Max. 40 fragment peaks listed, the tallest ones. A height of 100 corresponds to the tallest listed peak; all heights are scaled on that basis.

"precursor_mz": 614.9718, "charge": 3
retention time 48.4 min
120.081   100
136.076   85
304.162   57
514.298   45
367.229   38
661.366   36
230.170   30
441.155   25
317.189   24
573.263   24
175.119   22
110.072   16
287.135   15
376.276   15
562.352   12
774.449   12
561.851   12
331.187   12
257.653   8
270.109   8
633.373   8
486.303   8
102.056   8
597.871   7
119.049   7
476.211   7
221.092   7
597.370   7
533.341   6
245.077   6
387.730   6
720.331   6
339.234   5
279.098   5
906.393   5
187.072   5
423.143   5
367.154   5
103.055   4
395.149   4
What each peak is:
ion	m/z
y1 +R	175.119
y2 +E	304.162
y4 +GD	476.211
y5 +P	573.263
y5++	287.135
y6 +F	720.331
y8 +GE	906.393
b1 +(tmt)-H	367.229
b2 +F	514.298
b2++	257.653
b3 +F	661.366
b3++	331.187
b4 +L	774.449
b4++	387.730
a1	339.234
a2	486.303
a3	633.373
internal-GE	187.072
internal-YG	221.092
internal-DE	245.077
internal-PGD	270.109
imm(E)	102.056
imm(H)	110.072
imm(F)	120.081
imm(Y)	136.076
whole tag	230.170
First choice: (tmt)-HFFLYGEFPGDER
Conf.: near certain
Runners-up: none in contention
Molecular formula: C85[13C]4H120N19[15N]O23
Matched intensity: 81%
Source protein: DNA repair protein XRCC1 (Xrcc1, Q60596)

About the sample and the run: The biological material was derived from Mus musculus. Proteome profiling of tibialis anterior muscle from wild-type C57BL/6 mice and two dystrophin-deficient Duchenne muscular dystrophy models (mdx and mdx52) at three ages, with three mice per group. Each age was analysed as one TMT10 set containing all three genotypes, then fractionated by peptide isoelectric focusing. Sample conditions: strain: C57BL/6 background; material: tibialis anterior muscle; health: mixed: healthy and Duchenne muscular dystrophy models; time: 16 weeks of age; multiplexed genotypes: wild type, mdx, mdx52 (3 mice each); fraction: IEF fraction 65. Digestion of the proteins employed trypsin. The spectra come from Q Exactive, and fragmentation was by HCD.